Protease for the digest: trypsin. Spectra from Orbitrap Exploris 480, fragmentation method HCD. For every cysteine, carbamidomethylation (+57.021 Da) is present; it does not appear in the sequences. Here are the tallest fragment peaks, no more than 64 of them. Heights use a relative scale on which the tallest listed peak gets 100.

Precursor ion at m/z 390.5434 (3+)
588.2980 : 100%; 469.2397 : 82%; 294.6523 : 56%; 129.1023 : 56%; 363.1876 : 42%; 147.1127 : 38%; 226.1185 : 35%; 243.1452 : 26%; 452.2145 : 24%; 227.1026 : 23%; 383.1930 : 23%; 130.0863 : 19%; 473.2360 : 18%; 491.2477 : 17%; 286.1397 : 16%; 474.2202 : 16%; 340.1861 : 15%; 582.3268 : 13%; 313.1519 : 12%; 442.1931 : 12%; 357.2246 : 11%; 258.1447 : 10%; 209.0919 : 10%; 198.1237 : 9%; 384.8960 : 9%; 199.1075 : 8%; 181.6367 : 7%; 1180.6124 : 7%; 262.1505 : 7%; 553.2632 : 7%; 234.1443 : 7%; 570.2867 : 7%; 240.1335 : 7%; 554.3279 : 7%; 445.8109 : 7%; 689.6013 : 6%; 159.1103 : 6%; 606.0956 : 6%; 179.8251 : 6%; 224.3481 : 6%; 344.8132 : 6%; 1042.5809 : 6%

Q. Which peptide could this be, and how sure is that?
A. NKPEIPQSEK
Conf.: 0.99
Lower-ranked matches: -

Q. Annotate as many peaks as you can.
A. 147.1127 y1, 363.1876 y3, 491.2477 y4, 588.2980 y5, 294.6523 y5^2, 243.1452 b2, 469.2397 b4, 582.3268 b5, 129.1023 y1-H2O, 130.0863 y1-NH3, 258.1447 y2-H2O, 473.2360 y4-H2O, 474.2202 y4-NH3, 570.2867 y5-H2O, 286.1397 y5-NH3^2, 226.1185 b2-NH3, 452.2145 b4-NH3, 554.3279 a5, 199.1075 int(PE-CO), 209.0919 int(PE-H2O), 227.1026 int(PE), 313.1519 int(PQS), 340.1861 int(PEI), 442.1931 int(PQSE)

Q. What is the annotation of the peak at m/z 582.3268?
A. The signal at m/z 582.3268 corresponds to b5, namely the first 5 residues (NKPEI), charge 1+.

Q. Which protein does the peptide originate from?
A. Uncharacterized protein LOC113496765 (LOC113496765, A0A7E5VU75), residues 290 to 299.

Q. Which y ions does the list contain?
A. y1, y3, y4 and y5.

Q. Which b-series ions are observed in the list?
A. b2, b4 and b5.